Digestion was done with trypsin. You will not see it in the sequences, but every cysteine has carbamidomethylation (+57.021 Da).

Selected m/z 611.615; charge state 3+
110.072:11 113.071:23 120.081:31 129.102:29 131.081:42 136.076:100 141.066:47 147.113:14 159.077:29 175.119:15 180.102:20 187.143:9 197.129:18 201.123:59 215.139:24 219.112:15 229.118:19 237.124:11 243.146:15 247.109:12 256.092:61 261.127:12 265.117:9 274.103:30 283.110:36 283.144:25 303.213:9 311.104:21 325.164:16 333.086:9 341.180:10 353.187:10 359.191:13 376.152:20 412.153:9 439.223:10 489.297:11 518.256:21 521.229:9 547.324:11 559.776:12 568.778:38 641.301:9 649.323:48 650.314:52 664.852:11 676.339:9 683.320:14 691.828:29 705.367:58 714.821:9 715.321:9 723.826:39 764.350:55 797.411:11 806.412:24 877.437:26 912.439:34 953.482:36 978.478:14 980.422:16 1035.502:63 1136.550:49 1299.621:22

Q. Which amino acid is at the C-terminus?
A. K, lysine.

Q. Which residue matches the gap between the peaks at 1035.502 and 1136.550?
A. The residue mass of threonine (T) is 101.048, which matches the gap of 101.048.

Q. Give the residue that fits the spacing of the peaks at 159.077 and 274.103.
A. The gap comes to 115.026. The residue that fits is aspartate (D), residue mass 115.027.

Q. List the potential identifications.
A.
#1 GTDIM(+15.99)YTGTLDCWRK - near certain

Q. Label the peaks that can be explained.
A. imm. Y at 136.076, y(8) at 1035.502, b(3)-18 at 256.092, int(DI-28) at 201.123, y(5) at 764.350, y(10)(2+) at 650.314, y(9) at 1136.550, y(4) at 649.323, b(2)-18 at 141.066, a(2) at 131.081, y(11)(2+) at 723.826, y(9)(2+) at 568.778, int(M(+15.99)Y-28) at 283.110, b(3) at 274.103, b(2) at 159.077, y(1)-18 at 129.102, y(11)-64(2+) at 691.828, y(6) at 877.437, int(TL) at 215.139, y(10) at 1299.621, y(8)(2+) at 518.256, int(M(+15.99)Y) at 311.104, int(DIM(+15.99)) at 376.152, int(DI) at 229.118, int(TL-18) at 197.129, y(4)(2+) at 325.164, y(1) at 147.113, y(7) at 978.478, y(9)-18(2+) at 559.776, int(YT-18) at 247.109, int(IM(+15.99)) at 261.127, int(YT-28) at 237.124, y(3) at 489.297, y(6)(2+) at 439.223, y(2) at 303.213, int(M(+15.99)YT) at 412.153, int(YT) at 265.117, y(11)-17(2+) at 715.321, y(10)-18(2+) at 641.301, y(11)-18(2+) at 714.821, int(TL-28) at 187.143

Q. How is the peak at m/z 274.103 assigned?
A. m/z: 274.103 | Ion: b(3) | Description: the first 3 residues (GTD), charge 1+

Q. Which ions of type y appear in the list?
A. y1, y2, y3, y4, y5, y6, y7, y8, y9, y10 and y11.

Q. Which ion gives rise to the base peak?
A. m/z 136.076 is labelled imm. Y, which refers to the immonium ion of tyrosine.